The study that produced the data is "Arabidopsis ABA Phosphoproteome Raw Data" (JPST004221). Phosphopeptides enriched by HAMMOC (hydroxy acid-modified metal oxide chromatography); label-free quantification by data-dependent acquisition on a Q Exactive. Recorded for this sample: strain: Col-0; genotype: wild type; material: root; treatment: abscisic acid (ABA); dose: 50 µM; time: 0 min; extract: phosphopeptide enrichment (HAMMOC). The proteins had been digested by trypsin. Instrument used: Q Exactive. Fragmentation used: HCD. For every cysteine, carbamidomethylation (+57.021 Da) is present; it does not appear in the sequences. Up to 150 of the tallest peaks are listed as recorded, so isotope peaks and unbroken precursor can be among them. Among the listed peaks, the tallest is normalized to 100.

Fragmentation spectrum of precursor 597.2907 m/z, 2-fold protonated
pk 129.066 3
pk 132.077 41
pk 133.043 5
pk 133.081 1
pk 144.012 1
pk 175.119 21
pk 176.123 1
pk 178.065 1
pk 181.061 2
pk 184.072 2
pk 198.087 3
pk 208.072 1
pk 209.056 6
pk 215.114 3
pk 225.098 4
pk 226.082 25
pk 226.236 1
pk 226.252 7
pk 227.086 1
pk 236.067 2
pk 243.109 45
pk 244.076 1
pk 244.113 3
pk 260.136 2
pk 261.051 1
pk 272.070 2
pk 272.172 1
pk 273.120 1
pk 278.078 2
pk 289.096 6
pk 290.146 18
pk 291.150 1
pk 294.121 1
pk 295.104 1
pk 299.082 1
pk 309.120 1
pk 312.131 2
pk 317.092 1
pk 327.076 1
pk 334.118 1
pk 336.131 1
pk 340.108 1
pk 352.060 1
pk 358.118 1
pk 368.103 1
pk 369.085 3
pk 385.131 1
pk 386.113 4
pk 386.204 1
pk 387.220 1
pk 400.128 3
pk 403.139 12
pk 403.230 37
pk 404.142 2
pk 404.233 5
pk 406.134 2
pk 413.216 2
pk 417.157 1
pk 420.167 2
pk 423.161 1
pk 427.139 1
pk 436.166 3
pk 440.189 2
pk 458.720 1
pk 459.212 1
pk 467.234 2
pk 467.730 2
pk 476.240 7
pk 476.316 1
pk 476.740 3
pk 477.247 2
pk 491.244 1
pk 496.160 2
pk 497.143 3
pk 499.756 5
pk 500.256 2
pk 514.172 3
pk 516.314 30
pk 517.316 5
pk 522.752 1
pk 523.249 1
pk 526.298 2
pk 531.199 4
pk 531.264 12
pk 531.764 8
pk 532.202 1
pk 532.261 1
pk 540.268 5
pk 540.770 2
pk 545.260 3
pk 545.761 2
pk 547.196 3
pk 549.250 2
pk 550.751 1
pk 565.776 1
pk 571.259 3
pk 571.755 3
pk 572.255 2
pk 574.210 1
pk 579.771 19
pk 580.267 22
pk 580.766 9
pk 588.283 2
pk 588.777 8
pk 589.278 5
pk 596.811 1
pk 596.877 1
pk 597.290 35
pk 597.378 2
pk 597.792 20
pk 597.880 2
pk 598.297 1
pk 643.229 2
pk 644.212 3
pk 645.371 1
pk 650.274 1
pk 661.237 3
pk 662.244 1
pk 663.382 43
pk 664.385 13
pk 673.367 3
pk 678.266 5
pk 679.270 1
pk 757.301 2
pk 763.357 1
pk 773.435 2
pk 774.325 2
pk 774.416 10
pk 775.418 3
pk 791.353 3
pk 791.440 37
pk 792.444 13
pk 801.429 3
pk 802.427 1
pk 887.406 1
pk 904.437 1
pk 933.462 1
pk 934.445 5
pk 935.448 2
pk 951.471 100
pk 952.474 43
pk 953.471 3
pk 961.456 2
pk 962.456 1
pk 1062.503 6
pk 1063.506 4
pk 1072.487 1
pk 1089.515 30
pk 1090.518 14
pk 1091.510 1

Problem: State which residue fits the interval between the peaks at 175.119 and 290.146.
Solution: The interval measures 115.027 and matches aspartate (D), residue mass 115.027.

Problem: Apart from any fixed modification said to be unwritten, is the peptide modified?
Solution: Modifications to report: none.

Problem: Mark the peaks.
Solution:
- 133.043: C(cam) immonium
- 175.119: y1
- 176.123: y1 M+1
- 215.114: a2
- 225.098: b2-H2O
- 226.082: b2-NH3
- 227.086: b2-NH3 M+1
- 243.109: b2
- 244.113: b2 M+1
- 273.120: y2-NH3
- 289.096: int. QC
- 290.146: y2
- 291.150: y2 M+1
- 385.131: b3-H2O
- 386.113: b3-NH3
- 386.204: y3-NH3
- 387.220: y6-H2O^2
- 403.139: b3
- 403.230: y3
- 404.142: b3 M+1
- 404.233: y3 M+1
- 417.157: int. QCQ
- 436.166: int. CQF
- 467.234: y7-H2O^2
- 467.730: y7-NH3^2
- 476.240: y7^2
- 476.740: y7^2 M+1
- 514.172: b4-NH3
- 516.314: y4
- 517.316: y4 M+1
- 531.199: b4
- 531.264: y8-H2O^2
- 531.764: y8-H2O^2 M+1
- 532.202: b4 M+1
- 532.261: y8-H2O^2 M+2
- 540.268: y8^2
- 540.770: y8^2 M+1
- 549.250: int. CQFI
- 588.283: p-H2O^2
- 588.777: p-NH3^2
- 589.278: p-NH3^2 M+1
- 597.290: p^2
- 597.792: p^2 M+1
- 598.297: p^2 M+2
- 645.371: y5-H2O
- 650.274: a5
- 661.237: b5-NH3
- 662.244: b5-NH3 M+1
- 663.382: y5
- 664.385: y5 M+1
- 678.266: b5
- 679.270: b5 M+1
- 763.357: a6
- 773.435: y6-H2O
- 774.325: b6-NH3
- 774.416: y6-NH3
- 775.418: y6-NH3 M+1
- 791.353: b6
- 791.440: y6
- 792.444: y6 M+1
- 887.406: b7-NH3
- 904.437: b7
- 933.462: y7-H2O
- 934.445: y7-NH3
- 935.448: y7-NH3 M+1
- 951.471: y7
- 952.474: y7 M+1
- 953.471: y7 M+2
- 1062.503: y8-NH3
- 1063.506: y8-NH3 M+1

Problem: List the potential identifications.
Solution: NQCQFILDR (99%)

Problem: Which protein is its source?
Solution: Peroxidase 34 (PER34, Q9SMU8), residues 205 to 213; it is shared, with other genes numbering 3.

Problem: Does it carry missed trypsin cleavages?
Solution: Zero.

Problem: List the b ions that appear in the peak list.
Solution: b2, b3, b4, b5, b6 and b7.